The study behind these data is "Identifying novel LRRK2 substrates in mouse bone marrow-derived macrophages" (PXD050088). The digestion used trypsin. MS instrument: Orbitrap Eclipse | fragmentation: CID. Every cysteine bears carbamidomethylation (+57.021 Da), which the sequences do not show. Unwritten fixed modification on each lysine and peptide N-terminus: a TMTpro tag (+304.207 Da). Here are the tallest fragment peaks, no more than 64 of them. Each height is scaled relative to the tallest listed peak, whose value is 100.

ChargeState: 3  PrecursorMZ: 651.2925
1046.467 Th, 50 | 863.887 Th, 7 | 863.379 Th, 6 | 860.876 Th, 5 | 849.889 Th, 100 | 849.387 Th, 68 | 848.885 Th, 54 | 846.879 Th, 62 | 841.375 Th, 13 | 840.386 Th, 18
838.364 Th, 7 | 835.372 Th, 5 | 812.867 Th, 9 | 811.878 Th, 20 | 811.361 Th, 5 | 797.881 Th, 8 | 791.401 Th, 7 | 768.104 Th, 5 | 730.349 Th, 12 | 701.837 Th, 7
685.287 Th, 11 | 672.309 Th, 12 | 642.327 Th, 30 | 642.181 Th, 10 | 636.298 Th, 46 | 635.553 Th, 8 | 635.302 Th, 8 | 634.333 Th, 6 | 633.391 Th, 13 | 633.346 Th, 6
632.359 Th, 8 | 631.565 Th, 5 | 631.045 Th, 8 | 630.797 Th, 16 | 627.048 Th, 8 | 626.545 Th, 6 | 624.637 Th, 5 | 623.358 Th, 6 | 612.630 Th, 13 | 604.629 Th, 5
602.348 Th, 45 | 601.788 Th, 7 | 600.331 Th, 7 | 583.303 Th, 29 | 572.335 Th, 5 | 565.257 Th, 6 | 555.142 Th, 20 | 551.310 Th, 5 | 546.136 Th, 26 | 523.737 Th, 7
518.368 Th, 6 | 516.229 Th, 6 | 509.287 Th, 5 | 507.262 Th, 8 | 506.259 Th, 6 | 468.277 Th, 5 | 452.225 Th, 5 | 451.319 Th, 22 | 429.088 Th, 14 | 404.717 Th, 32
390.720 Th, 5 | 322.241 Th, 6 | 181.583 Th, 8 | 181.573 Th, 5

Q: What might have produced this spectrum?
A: YDS[Phospho]RPGGYGYGYGR
Match confidence: 99%

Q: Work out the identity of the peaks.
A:
b4-H3PO4 2+: 404.717
y4: 452.225
b1: 468.277
y10 2+: 523.737
b2: 583.303
y11 2+: 601.788
y12-H3PO4 2+: 636.298
y6: 672.309
y12 2+: 685.287
b10-H3PO4 2+: 701.837
b11-H3PO4 2+: 730.349
b12-H3PO4 2+: 811.878
y7: 835.372
b13-H3PO4 2+: 840.386
b12 2+: 860.876
y10: 1046.467

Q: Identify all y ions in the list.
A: y4, y6, y7, y10, y11 and y12.